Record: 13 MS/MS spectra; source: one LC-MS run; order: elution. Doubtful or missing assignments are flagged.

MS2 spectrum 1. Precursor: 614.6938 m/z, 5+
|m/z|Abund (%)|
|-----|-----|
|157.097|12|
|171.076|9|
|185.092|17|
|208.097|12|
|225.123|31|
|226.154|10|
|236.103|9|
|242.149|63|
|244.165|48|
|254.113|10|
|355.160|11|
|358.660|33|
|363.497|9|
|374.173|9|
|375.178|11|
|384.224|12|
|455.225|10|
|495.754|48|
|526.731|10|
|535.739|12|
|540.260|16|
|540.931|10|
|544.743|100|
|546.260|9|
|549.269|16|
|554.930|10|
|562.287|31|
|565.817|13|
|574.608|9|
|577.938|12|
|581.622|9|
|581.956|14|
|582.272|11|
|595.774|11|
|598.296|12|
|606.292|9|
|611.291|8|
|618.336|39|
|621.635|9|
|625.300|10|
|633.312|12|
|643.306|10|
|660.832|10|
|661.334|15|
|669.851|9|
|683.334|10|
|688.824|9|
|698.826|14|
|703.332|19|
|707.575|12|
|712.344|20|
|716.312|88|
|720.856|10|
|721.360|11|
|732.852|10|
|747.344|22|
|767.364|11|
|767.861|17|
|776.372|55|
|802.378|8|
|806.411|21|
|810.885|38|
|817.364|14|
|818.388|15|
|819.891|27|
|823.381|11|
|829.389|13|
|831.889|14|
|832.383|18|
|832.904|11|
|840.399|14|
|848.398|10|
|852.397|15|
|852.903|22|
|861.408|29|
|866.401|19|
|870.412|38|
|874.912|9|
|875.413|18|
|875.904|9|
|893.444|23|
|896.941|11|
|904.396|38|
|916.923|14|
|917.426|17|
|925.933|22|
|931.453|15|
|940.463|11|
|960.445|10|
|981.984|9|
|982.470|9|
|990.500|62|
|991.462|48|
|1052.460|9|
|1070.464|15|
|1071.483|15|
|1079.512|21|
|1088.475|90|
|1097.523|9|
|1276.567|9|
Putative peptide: LQSGETAKEEKHPASAQSTPSSTPHAS[Phospho]PK as its M+1 isotope
Probability: 90%
Explained intensity: 49%
Bond coverage: 10 of 28
Precursor neutral mass: 3068.433 Da (M+1 peak)
Residues whose order the peaks leave open: L1-Q2, S3-T6, A7-A16, P20-S21, P24-S27, P28-K29
Fragment ions:
- 244.165: y2
- 716.312: y6
- 358.660: y6²⁺
- 817.364: y7
- 904.396: y8
- 1088.475: y10
- 544.743: y10²⁺
- 363.497: y10³⁺
- 1276.567: y12
- 818.388: y23³⁺
- 242.149: b2
- 832.904: b16²⁺
- 896.941: b17²⁺
- 598.296: b17³⁺
- 940.463: b18²⁺
- 226.154: y2-H2O
- 157.097: y3-H3PO4²⁺
- 384.224: y4-H3PO4
- 618.336: y6-H3PO4
- 806.411: y8-H3PO4
- 893.444: y9-H3PO4
- 990.500: y10-H3PO4
- 1070.464: y10-H2O
- 495.754: y10-H3PO4²⁺
- 535.739: y10-H2O²⁺
- 732.852: y15-H3PO4²⁺
- 225.123: b2-NH3
- 660.832: b12-H2O²⁺
- 931.453: b18-H2O²⁺
- 981.984: b19-H2O²⁺
- 982.470: b19-NH3²⁺
- 767.861: precursor⁴⁺
- 185.092: internal PS
- 455.225: internal PASAQ
- 661.334: b12-H2O²⁺+i

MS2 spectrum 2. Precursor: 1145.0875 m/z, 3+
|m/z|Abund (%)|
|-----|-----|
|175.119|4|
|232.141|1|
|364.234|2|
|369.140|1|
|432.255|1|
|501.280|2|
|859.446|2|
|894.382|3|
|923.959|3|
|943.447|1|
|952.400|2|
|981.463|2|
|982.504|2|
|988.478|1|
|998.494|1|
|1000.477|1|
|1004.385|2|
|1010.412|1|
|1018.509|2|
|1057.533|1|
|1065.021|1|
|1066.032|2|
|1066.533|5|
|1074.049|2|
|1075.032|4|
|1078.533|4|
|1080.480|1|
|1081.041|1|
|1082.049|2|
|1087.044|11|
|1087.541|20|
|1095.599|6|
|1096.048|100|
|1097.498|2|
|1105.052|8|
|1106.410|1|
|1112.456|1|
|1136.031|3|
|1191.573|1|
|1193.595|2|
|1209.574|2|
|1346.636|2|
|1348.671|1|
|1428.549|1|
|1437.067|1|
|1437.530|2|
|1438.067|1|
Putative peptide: unassigned
Precursor neutral mass: 3432.241 Da

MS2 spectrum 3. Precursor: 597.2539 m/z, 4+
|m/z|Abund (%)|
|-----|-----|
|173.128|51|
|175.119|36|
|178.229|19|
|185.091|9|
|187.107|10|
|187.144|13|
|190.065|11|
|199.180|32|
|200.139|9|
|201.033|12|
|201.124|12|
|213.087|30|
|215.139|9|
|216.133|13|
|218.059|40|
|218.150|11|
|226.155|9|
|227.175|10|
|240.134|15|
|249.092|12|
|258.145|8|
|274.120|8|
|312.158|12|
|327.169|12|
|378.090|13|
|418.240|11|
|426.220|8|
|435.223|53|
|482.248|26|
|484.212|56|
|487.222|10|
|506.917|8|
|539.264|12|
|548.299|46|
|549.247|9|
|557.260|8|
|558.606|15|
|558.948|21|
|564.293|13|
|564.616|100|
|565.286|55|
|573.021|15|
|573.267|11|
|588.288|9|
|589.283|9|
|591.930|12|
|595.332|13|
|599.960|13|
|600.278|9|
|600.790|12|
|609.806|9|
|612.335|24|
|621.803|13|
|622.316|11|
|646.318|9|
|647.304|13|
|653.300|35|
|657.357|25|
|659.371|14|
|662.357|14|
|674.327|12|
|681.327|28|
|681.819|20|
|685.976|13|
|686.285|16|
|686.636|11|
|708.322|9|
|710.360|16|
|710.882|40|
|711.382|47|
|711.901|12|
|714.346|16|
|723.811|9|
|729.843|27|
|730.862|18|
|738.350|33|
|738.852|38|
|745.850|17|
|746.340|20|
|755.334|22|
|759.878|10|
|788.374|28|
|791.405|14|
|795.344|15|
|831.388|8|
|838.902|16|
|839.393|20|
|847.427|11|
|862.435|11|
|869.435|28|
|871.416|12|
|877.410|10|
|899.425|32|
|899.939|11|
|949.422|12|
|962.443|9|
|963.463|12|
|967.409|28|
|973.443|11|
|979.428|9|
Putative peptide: unidentified
Precursor neutral mass: 2384.986 Da

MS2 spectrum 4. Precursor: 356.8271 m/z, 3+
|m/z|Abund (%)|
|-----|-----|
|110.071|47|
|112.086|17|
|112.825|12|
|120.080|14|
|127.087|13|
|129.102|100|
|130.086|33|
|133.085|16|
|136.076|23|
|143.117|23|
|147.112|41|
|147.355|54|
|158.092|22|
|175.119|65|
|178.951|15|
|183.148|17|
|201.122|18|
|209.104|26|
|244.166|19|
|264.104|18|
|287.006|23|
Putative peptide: not identified
Precursor neutral mass: 1067.459 Da

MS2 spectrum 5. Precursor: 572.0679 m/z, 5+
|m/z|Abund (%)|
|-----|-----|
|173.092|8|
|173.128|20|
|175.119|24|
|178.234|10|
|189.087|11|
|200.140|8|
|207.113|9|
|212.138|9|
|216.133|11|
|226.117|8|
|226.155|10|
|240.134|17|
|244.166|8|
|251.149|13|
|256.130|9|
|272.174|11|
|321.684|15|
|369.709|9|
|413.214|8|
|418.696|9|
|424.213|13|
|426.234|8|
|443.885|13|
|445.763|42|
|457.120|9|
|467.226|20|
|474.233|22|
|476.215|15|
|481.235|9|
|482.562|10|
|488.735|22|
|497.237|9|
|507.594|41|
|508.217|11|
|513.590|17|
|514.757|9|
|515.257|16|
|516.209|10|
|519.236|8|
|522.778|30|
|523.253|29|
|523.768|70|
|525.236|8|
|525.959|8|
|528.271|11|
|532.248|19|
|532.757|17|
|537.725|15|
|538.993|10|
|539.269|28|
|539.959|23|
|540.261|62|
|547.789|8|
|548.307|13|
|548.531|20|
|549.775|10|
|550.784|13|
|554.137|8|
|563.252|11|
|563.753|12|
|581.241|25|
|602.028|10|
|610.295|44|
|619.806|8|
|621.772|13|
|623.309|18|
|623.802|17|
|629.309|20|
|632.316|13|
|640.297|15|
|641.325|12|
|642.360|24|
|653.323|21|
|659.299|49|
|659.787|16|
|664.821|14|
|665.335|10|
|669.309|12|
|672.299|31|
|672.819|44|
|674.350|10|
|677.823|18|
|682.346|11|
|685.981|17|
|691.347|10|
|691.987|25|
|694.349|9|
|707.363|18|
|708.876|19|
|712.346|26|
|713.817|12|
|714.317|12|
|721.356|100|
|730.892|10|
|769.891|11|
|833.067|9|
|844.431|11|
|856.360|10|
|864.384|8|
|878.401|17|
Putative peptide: unknown
Precursor neutral mass: 2855.303 Da

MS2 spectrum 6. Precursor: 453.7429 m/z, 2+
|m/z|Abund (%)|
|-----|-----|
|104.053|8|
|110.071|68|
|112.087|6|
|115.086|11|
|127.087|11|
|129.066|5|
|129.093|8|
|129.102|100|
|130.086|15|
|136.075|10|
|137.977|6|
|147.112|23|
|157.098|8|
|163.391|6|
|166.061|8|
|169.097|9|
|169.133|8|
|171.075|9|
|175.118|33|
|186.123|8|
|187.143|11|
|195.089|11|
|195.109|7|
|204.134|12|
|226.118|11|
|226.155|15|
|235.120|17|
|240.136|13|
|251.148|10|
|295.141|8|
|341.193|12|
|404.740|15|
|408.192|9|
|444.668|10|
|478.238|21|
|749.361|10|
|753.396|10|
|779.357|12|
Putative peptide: unassigned
Precursor neutral mass: 905.471 Da

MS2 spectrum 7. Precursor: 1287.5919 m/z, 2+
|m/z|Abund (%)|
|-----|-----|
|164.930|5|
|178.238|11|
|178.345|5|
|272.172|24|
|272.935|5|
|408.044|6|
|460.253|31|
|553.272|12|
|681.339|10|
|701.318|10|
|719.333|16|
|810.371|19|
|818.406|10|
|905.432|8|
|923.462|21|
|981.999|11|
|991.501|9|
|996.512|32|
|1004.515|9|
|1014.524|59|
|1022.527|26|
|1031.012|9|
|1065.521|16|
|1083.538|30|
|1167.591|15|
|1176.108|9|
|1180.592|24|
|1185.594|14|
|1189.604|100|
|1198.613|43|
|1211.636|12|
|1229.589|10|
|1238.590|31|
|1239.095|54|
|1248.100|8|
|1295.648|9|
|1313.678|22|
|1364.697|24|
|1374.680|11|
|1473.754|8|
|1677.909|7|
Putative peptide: AKTDHGAEIVY[Phospho]KS[Phospho]PVVSGDTSPR
Probability: 98%
Explained intensity: 51%
Bond coverage: 10 of 22
Precursor neutral mass: 2573.169 Da
Residues whose order the peaks leave open: A1-H5, G6-A7, Y11-S13, P14-V15, S17-D19, T20-S21, P22-R23
Fragment ions:
- 272.172: y2
- 460.253: y4
- 719.333: y7
- 818.406: y8
- 1014.524: y10
- 553.272: b5
- 681.339: b7
- 810.371: b8
- 923.462: b9
- 1022.527: b10
- 701.318: y7-H2O
- 996.512: y10-H2O
- 1083.538: y11-H3PO4
- 1211.636: y12-H3PO4
- 1004.515: b10-H2O
- 1238.590: precursor-H3PO4²⁺
- 1239.095: precursor-H3PO4²⁺+i

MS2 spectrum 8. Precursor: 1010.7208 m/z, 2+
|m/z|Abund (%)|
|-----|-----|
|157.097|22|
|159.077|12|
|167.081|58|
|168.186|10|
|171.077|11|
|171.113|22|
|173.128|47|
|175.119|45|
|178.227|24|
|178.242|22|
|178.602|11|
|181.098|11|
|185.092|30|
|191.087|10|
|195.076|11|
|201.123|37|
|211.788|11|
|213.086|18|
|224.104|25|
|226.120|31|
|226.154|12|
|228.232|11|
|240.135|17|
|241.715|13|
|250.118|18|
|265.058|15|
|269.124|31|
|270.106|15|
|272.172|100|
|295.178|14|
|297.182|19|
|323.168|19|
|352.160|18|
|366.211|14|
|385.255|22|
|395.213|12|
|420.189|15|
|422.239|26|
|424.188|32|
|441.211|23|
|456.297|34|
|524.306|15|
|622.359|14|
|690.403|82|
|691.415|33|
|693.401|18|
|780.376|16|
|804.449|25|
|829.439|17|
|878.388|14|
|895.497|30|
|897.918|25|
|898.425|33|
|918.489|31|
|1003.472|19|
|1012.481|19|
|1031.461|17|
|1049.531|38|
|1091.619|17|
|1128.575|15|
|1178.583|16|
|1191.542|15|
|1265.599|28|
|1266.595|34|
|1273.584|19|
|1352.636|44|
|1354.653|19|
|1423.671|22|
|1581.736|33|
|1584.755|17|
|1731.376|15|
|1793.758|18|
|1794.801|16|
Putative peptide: not identified
Precursor neutral mass: 2019.427 Da

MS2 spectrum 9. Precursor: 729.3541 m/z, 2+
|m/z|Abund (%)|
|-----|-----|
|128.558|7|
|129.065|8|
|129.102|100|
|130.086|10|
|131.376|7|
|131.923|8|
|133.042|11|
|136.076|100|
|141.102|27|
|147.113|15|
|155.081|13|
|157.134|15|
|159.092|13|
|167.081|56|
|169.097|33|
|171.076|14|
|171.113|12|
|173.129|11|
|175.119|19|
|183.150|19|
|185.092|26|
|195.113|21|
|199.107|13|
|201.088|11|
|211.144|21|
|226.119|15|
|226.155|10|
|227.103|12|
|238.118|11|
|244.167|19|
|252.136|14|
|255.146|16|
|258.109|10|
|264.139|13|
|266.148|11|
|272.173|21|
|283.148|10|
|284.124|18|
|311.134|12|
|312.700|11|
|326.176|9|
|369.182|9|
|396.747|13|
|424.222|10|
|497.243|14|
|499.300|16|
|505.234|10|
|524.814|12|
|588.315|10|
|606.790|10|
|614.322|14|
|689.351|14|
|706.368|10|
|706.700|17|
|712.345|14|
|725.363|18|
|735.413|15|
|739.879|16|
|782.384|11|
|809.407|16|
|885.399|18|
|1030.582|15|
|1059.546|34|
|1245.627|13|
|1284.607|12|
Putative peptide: none found
Precursor neutral mass: 1456.694 Da

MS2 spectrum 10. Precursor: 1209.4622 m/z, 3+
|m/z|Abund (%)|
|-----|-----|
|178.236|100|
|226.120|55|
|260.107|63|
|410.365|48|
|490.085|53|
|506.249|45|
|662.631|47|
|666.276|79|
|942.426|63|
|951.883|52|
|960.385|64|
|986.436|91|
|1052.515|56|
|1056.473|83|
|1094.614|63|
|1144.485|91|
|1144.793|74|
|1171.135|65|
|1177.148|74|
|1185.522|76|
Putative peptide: MQS[Phospho]IARDSDEGS[Phospho]EEEFFDAHENLYC[Carbamidomethyl]TEEK
Probability: 45%
Other possibilities: MQSIARDS[Phospho]DEGS[Phospho]EEEFFDAHENLYC[Carbamidomethyl]TEEK (40%); MQS[Phospho]IARDS[Phospho]DEGSEEEFFDAHENLYC[Carbamidomethyl]TEEK (5%)
The fragments leave the site open.
Precursor neutral mass: 3625.365 Da
Fragment ions, taking the likeliest candidate:
- 506.249: y4
- 666.276: y5
- 942.426: y7
- 1056.473: y8
- 1185.522: y9
- 260.107: b2
- 986.436: b9-H3PO4

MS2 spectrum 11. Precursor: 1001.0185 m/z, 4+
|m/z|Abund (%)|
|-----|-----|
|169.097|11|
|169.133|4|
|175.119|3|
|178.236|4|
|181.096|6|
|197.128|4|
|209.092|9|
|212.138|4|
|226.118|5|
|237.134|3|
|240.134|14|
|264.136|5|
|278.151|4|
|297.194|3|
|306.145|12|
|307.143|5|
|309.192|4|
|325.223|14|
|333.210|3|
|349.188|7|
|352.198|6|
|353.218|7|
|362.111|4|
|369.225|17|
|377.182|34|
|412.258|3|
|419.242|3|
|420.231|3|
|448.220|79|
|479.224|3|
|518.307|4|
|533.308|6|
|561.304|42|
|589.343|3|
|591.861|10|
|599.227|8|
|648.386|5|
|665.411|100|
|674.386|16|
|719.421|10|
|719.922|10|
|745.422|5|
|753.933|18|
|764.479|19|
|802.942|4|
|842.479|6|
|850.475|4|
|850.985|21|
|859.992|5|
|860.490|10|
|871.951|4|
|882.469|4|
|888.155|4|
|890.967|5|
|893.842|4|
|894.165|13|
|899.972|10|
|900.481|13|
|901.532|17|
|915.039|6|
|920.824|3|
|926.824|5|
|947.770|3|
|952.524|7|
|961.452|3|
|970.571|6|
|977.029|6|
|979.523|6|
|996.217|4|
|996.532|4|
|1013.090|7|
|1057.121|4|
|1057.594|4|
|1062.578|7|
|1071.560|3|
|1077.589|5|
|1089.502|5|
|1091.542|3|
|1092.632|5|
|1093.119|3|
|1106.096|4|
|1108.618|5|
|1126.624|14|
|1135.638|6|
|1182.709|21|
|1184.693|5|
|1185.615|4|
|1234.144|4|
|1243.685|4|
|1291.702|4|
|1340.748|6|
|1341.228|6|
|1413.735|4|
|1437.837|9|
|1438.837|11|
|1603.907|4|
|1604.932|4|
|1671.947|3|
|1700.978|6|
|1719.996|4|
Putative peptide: [Gln->pyro-Glu]-QPPAALIKPASS[Phospho]PPSQSASPVKPPS[Phospho]PGTPALHVPAKPPR
Probability: 80%
Other possibilities: [Gln->pyro-Glu]-QPPAALIKPAS[Phospho]SPPSQSASPVKPPS[Phospho]PGTPALHVPAKPPR (5%); [Gln->pyro-Glu]-QPPAALIKPASSPPSQSAS[Phospho]PVKPPS[Phospho]PGTPALHVPAKPPR (5%)
The fragments leave the site open.
Precursor neutral mass: 4000.045 Da
Fragment ions, taking the likeliest candidate:
- 175.119: y1
- 369.225: y3
- 665.411: y6
- 333.210: y6²⁺
- 764.479: y7
- 901.532: y8
- 1182.709: y11
- 591.861: y11²⁺
- 1437.837: y14
- 719.421: y14²⁺
- 899.972: y17²⁺
- 209.092: b2
- 306.145: b3
- 377.182: b4
- 448.220: b5
- 561.304: b6
- 674.386: b7
- 970.571: b10
- 352.198: y3-NH3
- 648.386: y6-NH3
- 753.933: y15-H3PO4²⁺
- 1603.907: y16-H3PO4
- 850.985: y17-H3PO4²⁺
- 915.039: y18-H3PO4²⁺
- 1013.090: y20-H3PO4²⁺
- 1135.638: y23-H3PO4²⁺
- 1126.624: b12-H3PO4
- 890.967: b19-H3PO4²⁺
- 181.096: a2
- 278.151: a3
- 349.188: a4
- 533.308: a6
- 169.097: internal PA
- 169.133: internal PV-CO
- 197.128: internal PV
- 237.134: internal HV
- 240.134: internal PAA
- 297.194: internal KPA
- 325.223: internal PVK
- 353.218: internal PAAL
- 362.111: internal S[Phospho]PP
- 412.258: internal SPVK
- 419.242: internal PALH
- 518.307: internal PALHV
- 719.922: y14²⁺+i
- 900.481: y17²⁺+i
- 1438.837: y14+i

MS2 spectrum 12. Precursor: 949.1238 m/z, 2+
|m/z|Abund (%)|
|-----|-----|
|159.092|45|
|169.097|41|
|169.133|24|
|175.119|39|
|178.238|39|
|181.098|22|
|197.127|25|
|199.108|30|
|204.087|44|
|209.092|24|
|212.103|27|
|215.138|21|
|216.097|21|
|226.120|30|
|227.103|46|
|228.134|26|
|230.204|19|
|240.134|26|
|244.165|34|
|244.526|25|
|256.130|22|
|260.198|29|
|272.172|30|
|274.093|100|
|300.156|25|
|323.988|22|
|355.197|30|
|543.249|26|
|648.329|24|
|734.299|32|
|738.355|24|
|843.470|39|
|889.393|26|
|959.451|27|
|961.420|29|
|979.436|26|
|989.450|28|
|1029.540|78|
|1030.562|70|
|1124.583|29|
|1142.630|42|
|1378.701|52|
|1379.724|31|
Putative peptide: none found
Precursor neutral mass: 1896.233 Da

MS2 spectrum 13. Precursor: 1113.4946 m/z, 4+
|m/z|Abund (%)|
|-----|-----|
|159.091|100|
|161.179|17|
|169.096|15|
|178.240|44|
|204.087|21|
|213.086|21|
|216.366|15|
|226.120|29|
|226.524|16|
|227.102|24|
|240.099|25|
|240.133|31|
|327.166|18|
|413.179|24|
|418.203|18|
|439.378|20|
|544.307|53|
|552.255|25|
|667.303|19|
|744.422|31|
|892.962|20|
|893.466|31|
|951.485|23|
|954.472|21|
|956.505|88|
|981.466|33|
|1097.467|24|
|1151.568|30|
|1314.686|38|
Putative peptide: no reliable match
Precursor neutral mass: 4449.949 Da

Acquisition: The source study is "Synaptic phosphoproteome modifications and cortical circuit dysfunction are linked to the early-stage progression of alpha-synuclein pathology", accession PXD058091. The sample was sourced from Mus musculus. Sample details: strain: C57; material: sensorimotor cortex homogenate; treatment: monomeric alpha-synuclein (control); time: 3 months post-injection; extract: phosphopeptide enrichment (PolyMAC). The digest was prepared with trypsin. Instrument: Orbitrap Fusion Lumos (fragmentation by HCD).